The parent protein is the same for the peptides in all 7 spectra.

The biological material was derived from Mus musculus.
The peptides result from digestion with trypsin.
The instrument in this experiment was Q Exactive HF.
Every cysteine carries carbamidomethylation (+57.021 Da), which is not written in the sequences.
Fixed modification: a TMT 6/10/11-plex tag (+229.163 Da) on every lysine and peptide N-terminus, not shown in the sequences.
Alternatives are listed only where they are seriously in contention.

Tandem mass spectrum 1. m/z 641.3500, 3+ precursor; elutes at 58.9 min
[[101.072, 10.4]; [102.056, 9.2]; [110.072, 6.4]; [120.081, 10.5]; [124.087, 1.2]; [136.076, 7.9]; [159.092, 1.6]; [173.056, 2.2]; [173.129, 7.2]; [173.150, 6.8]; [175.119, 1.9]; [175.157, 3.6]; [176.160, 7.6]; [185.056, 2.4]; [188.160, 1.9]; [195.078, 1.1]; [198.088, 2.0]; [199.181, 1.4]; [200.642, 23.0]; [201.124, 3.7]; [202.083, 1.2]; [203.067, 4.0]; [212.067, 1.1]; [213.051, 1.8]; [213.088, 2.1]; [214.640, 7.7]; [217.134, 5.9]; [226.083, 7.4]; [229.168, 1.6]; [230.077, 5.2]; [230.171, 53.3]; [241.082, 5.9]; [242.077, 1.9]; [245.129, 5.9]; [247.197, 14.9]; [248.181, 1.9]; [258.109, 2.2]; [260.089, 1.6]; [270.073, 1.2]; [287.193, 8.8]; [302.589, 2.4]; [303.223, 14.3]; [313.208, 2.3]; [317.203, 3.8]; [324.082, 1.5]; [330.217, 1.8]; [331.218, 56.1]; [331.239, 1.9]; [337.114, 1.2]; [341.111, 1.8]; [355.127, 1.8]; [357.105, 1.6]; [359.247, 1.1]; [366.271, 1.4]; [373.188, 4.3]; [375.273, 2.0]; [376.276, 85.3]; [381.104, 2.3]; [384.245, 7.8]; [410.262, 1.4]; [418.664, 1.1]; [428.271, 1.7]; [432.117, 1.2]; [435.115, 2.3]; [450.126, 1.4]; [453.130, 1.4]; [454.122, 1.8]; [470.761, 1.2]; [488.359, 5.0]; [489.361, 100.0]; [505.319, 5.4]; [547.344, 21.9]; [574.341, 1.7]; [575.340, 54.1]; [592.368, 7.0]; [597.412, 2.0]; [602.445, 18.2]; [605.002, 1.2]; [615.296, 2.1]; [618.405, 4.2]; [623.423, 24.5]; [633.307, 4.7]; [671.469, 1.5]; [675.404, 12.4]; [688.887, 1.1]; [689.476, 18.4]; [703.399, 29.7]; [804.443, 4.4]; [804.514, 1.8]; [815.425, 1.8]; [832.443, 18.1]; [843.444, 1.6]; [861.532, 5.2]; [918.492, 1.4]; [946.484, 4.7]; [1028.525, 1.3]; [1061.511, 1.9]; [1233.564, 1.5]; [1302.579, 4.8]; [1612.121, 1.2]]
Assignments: y1 (376.276), y2 (489.361), y3 (602.445), y4 (689.476), y6 (861.532), b1 (331.218), b2 (428.271), b3 (575.340), b4 (703.399), b5 (832.443), b6 (946.484), b7 (1061.511), b9 (1233.564), y1-NH3 (359.247), y4-H2O (671.469), b2-H2O (410.262), b10-H2O (1302.579), a1 (303.223), a3 (547.344), a4 (675.404), a5 (804.443), a6 (918.492), int DG (173.056), int SL-CO (173.129), int DS-H2O (185.056), int SL (201.124), int ND-CO (202.083), int DS (203.067), int PF-CO (217.134), int ND (230.077), int GDS-H2O (242.077), int PF (245.129), int QE (258.109), int GDS (260.089), int PFQ (373.188), imm(Q) (101.072), imm(E) (102.056), imm(F) (120.081), whole tag (230.171)
Potential peptides:
- TPFQENDGDSLLK (very strong)

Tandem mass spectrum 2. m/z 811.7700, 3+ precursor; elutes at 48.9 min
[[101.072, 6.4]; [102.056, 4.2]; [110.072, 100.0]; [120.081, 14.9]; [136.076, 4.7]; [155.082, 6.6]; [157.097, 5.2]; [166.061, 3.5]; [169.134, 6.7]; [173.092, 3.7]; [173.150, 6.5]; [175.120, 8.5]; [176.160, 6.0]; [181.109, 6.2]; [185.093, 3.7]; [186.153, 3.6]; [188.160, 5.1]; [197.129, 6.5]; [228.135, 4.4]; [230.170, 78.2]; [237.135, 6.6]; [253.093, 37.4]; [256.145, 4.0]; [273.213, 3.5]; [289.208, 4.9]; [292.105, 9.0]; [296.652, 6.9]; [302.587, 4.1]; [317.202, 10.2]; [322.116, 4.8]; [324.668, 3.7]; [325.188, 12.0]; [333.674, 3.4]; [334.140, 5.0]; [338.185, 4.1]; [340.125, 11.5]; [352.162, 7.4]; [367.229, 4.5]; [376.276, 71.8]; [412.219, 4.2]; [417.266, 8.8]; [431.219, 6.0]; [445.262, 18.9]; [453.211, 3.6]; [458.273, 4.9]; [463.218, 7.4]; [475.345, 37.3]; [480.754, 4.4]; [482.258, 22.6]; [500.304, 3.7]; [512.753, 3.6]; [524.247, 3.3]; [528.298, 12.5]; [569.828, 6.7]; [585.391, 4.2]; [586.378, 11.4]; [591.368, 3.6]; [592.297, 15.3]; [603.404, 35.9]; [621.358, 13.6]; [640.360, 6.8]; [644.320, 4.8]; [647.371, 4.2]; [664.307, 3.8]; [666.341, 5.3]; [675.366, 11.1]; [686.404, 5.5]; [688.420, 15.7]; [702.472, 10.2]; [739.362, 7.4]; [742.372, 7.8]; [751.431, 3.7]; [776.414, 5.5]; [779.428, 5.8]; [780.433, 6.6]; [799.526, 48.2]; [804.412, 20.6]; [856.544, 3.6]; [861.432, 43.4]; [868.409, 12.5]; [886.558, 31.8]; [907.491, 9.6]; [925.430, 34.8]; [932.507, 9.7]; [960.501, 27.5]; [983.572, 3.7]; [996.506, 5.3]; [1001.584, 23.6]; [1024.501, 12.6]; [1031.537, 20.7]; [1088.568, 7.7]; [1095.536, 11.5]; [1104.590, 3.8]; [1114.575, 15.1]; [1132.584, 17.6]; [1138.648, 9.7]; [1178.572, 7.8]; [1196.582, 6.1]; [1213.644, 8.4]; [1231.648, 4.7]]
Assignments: y1 (376.276), y2 (475.345), y3 (603.404), y4 (702.472), y5 (799.526), y6 (886.558), y7 (1001.584), y8 (1138.648), y8++ (569.828), b1 (317.202), b2 (445.262), b3 (592.297), b4 (739.362), b5 (868.409), b6 (925.430), b7 (1024.501), b8 (1095.536), b9 (1196.582), y3-H2O (585.391), y3-NH3 (586.378), y7-H2O (983.572), b3-CH4SO (528.298), b4-CH4SO (675.366), b5-CH4SO (804.412), b6-CH4SO (861.432), b7-CH4SO (960.501), b8-CH4SO (1031.537), b9-CH4SO (1132.584), b9-H2O (1178.572), b10-CH4SO (1231.648), a1 (289.208), a2 (417.266), a7 (996.506), int AT-H2O (155.082), int GV (157.097), int PV-CO (169.134), int AT (173.092), int SP (185.093), int PV (197.129), int VQ (228.135), int VH (237.135), int HD (253.093), int HDS-H2O (322.116), int PVQ (325.188), int FEG (334.140), int TVH (338.185), int HDS (340.125), int VHD (352.162), int SPVQ (412.219), int TVHD (453.211), imm(Q) (101.072), imm(E) (102.056), imm(H) (110.072), imm(F) (120.081), whole tag (230.170)
Potential peptides:
- SQM[Oxidation]FEGVATVHDSPVQVK (very strong)

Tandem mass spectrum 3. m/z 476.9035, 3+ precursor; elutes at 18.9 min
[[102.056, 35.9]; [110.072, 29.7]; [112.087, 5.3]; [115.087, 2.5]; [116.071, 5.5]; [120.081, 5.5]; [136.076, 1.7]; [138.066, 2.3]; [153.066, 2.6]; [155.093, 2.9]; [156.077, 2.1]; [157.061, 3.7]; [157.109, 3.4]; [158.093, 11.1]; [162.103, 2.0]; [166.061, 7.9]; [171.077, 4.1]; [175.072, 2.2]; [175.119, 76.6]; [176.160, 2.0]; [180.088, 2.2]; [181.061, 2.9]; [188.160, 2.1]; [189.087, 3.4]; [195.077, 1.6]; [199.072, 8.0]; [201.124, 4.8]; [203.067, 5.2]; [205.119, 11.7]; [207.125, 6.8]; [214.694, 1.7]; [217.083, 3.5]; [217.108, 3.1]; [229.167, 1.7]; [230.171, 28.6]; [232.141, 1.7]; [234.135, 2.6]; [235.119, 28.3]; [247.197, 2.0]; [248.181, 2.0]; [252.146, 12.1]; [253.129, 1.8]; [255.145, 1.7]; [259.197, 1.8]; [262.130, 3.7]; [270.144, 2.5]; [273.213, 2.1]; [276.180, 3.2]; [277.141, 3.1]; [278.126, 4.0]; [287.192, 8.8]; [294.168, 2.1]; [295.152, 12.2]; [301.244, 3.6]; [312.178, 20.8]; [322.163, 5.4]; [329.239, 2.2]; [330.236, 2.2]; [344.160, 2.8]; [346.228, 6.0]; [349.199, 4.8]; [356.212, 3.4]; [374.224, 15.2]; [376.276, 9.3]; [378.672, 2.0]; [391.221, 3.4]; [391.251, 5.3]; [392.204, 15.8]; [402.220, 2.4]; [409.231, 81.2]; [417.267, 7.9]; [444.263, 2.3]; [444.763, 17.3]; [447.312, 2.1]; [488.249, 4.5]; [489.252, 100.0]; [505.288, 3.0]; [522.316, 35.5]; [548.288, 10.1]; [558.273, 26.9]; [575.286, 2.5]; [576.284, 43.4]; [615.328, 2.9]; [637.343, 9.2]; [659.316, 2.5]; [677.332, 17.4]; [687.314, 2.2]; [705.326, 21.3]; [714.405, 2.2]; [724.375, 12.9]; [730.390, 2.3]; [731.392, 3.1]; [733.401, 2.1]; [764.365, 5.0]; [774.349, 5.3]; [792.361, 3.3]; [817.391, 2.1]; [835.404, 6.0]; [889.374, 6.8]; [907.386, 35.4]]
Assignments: y1 (175.119), y2 (312.178), y3 (409.231), y3++ (205.119), y4 (522.316), y5 (637.343), y6 (724.375), b1 (287.192), b2 (374.224), b3 (489.252), b4 (576.284), b5 (705.326), b6 (792.361), b7 (907.386), y1-H2O (157.109), y1-NH3 (158.093), y2-H2O (294.168), y2-NH3 (295.152), y3-H2O (391.221), y3-NH3 (392.204), y4-NH3 (505.288), y7-H2O (835.404), b2-H2O (356.212), b4-H2O (558.273), b5-H2O (687.314), b6-H2O (774.349), b7-H2O (889.374), a1 (259.197), a2 (346.228), a4 (548.288), a5 (677.332), a6 (764.365), int SD-CO (175.072), int SE-CO (189.087), int SE-H2O (199.072), int SD (203.067), int PH-CO (207.125), int SE (217.083), int PH (235.119), imm(E) (102.056), imm(H) (110.072), imm(R-NH3) (112.087), whole tag (230.171)
Potential peptides:
- GSDSESDLPHR (very strong)

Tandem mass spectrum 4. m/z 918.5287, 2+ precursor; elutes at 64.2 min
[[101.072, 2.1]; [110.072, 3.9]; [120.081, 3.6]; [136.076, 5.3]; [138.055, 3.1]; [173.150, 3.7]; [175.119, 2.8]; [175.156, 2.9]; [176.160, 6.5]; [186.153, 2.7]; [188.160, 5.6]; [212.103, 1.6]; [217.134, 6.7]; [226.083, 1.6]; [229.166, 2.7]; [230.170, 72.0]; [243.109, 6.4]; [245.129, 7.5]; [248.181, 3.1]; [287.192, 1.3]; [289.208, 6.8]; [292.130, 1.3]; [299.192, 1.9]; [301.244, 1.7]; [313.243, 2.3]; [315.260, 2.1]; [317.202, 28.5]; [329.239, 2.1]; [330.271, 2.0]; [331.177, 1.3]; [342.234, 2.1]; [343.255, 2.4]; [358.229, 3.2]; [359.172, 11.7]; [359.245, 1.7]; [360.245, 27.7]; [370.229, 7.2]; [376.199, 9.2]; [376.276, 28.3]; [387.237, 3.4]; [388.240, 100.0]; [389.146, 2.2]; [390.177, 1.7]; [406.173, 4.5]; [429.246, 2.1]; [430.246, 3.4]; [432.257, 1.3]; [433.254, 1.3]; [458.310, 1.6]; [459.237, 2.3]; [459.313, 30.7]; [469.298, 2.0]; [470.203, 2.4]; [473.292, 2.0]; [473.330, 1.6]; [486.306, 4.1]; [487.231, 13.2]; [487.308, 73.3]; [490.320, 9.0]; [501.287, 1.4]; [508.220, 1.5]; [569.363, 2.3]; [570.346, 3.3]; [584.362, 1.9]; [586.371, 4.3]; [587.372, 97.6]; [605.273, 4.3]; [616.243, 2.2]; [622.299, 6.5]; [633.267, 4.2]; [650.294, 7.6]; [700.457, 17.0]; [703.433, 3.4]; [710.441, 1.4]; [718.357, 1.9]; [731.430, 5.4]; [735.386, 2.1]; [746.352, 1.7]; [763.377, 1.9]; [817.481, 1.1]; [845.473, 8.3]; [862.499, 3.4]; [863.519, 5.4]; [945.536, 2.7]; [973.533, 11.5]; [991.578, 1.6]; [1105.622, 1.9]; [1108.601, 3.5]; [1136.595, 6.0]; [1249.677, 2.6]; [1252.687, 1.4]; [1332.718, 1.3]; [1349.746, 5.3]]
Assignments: y1 (376.276), y2 (490.320), y3 (587.372), y4 (700.457), y5 (863.519), y6 (991.578), y7 (1105.622), y8 (1252.687), y9 (1349.746), b1 (317.202), b2 (388.240), b3 (487.308), b4 (584.362), b5 (731.430), b6 (845.473), b7 (973.533), b8 (1136.595), b9 (1249.677), y2-NH3 (473.292), y3-H2O (569.363), y3-NH3 (570.346), y9-NH3 (1332.718), b2-H2O (370.229), b3-H2O (469.298), a1 (289.208), a2 (360.245), a3 (459.313), a5 (703.433), a6 (817.481), a7 (945.536), a8 (1108.601), int PN (212.103), int PF-CO (217.134), int NQ (243.109), int PF (245.129), int QY (292.130), int PFN (359.172), int FNQ (390.177), int NQY (406.173), int PFNQ (487.231), int PFNQY (650.294), int PFNQYL (763.377), imm(Q) (101.072), imm(F) (120.081), imm(Y) (136.076), whole tag (230.170)
Potential peptides:
- SAVPFNQYLPNK (very strong)

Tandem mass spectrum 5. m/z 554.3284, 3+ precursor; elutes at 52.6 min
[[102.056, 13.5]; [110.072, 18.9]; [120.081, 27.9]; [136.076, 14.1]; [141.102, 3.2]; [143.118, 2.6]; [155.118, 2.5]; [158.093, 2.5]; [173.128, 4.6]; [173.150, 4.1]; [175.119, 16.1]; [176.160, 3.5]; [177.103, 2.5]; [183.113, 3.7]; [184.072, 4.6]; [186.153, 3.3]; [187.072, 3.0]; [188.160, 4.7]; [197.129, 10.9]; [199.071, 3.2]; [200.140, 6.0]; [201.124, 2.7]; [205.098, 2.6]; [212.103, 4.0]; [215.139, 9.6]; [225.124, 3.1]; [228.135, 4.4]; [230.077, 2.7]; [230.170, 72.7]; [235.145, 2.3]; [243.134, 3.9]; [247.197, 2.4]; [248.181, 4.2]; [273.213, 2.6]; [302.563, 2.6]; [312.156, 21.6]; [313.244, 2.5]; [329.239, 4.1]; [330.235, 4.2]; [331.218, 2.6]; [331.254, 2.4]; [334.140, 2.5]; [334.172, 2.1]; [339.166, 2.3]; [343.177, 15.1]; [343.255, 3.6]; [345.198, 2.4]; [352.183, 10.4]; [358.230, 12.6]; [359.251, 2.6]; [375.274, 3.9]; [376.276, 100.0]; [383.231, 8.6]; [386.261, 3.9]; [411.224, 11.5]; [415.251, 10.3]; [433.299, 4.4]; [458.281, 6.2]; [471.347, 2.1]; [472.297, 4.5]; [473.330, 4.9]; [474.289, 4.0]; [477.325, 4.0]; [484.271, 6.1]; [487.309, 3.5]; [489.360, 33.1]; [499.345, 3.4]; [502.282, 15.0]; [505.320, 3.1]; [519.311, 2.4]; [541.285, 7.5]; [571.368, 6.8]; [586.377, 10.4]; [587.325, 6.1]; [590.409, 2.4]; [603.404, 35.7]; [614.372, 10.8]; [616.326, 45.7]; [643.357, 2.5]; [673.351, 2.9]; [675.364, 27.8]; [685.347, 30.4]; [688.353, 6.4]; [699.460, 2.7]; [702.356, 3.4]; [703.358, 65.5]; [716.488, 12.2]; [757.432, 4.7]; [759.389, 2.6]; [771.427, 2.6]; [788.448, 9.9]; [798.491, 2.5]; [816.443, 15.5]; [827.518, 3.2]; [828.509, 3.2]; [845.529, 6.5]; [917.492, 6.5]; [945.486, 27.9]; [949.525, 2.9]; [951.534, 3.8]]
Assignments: y1 (376.276), y2 (489.360), y3 (603.404), y4 (716.488), y5 (845.529), b1 (358.230), b2 (415.251), b3 (502.282), b4 (616.326), b5 (703.358), b6 (816.443), b7 (945.486), y1-NH3 (359.251), y2-H2O (471.347), y3-NH3 (586.377), y4-NH3 (699.460), y5-H2O (827.518), y5-NH3 (828.509), b3-H2O (484.271), b5-H2O (685.347), a1 (330.235), a3 (474.289), a5 (675.364), a6 (788.448), a7 (917.492), int SI-CO (173.128), int SI-H2O (183.113), int IN-CO (200.140), int SI (201.124), int IE-CO (215.139), int IE-H2O (225.124), int IN (228.135), int IE (243.134), imm(E) (102.056), whole tag (230.170)
Potential peptides:
- QGSNSIEINIK (very strong)

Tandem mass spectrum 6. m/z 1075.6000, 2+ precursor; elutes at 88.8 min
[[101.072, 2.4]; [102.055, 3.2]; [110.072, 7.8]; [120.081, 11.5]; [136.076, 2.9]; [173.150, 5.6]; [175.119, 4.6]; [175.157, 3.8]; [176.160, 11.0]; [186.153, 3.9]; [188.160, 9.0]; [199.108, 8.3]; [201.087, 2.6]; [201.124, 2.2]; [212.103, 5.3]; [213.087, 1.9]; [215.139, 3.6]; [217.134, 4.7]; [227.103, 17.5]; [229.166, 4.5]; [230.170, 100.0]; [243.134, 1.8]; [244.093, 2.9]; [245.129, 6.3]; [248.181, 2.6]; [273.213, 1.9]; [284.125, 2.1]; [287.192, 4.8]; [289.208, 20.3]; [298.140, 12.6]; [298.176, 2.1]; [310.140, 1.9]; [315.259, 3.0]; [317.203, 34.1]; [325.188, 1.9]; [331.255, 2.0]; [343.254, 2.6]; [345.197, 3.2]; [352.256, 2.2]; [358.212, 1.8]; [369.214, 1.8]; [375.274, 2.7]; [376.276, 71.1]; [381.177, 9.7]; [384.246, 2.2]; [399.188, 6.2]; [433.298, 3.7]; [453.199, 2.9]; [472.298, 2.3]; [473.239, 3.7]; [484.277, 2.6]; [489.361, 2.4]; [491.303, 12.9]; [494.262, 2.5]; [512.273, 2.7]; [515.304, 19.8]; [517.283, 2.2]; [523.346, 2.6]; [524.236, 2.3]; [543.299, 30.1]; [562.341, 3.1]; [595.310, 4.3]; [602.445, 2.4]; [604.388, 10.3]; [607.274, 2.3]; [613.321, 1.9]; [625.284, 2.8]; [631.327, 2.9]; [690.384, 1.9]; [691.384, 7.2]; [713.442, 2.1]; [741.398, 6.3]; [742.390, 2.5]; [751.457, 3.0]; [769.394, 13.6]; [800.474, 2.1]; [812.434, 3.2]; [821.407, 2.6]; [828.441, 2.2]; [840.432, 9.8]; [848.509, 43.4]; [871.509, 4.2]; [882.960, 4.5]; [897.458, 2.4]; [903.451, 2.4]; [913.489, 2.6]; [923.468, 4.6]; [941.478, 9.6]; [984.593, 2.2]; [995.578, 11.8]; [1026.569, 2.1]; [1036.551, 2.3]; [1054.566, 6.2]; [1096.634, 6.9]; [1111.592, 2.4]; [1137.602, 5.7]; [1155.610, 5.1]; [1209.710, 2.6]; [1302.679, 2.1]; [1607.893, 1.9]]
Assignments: y1 (376.276), y2 (491.303), y3 (604.388), y4 (751.457), y5 (848.509), y6 (995.578), y7 (1096.634), y8 (1209.710), y12 (1607.893), b1 (317.203), b3 (543.299), b5 (769.394), b6 (840.432), b7 (941.478), b8 (1054.566), b9 (1155.610), b10 (1302.679), b7-H2O (923.468), b8-H2O (1036.551), b9-H2O (1137.602), a1 (289.208), a3 (515.304), a5 (741.398), a6 (812.434), a7 (913.489), a8 (1026.569), int PE-CO (199.108), int EA (201.087), int TL (215.139), int FP-CO (217.134), int PE (227.103), int FP (245.129), int PEA (298.140), int PFL (358.212), int PEAT (399.188), int PEPE (453.199), int PFLD (473.239), int PEATL (512.273), int PEPEA (524.236), int PEATLT (613.321), int PEPEAT (625.284), imm(E) (102.055), imm(F) (120.081), whole tag (230.170)
Potential peptides:
- SPEPEATLTFPFLDK (very strong)

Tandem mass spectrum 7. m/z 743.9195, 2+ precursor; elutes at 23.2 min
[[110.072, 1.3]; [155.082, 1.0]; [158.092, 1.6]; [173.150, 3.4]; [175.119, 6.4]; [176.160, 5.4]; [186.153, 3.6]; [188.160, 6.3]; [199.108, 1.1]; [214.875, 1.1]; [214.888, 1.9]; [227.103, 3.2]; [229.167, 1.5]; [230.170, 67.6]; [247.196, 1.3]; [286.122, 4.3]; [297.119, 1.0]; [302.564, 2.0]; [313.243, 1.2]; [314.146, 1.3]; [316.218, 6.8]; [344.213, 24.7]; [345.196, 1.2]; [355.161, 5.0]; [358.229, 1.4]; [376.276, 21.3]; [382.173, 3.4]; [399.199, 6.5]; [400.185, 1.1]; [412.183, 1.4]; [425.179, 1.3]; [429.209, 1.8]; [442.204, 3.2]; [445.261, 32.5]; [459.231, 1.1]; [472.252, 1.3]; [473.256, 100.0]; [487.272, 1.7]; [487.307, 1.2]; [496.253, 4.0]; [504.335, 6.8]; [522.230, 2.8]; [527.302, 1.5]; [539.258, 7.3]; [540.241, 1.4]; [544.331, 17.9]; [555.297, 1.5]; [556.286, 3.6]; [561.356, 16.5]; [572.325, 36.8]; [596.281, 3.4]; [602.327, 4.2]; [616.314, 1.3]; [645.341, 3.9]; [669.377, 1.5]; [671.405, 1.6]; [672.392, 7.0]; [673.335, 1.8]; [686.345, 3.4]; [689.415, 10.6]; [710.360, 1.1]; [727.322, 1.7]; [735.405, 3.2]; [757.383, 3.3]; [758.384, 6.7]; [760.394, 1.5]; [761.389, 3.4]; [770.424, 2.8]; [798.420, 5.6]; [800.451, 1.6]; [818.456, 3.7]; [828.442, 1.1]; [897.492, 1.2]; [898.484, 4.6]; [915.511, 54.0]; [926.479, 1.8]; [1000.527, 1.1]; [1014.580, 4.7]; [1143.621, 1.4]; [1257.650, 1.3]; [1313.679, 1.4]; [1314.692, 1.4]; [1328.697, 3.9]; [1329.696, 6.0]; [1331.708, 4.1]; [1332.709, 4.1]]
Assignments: y1 (376.276), y2 (504.335), y3 (561.356), y4 (689.415), y5 (818.456), y6 (915.511), y7 (1014.580), y8 (1143.621), b1 (344.213), b2 (473.256), b3 (572.325), b4 (669.377), b5 (798.420), b6 (926.479), y2-NH3 (487.307), y4-H2O (671.405), y4-NH3 (672.392), y5-H2O (800.451), y6-H2O (897.492), y6-NH3 (898.484), b3-NH3 (555.297), a1 (316.218), a2 (445.261), a3 (544.331), a5 (770.424), precursor-NH3++ (735.405), int PE-CO (199.108), int PE (227.103), int QGQ (314.146), int PEQ (355.161), int PEQG (412.183), int PEQGQ (540.241), whole tag (230.170)
Potential peptides:
- NEVPEQGQK (very strong)

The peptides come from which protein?
LIM and calponin homology domains-containing protein 1 (Limch1, Q3UH68).

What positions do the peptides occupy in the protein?
GSDSESDLPHR (230-240), SAVPFNQYLPNK (262-273), SQMFEGVATVHDSPVQVK (591-608), QGSNSIEINIK (609-619), NEVPEQGQK (688-696), SPEPEATLTFPFLDK (719-733), TPFQENDGDSLLK (874-886).

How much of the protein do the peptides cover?
8% (89 of 1057 residues).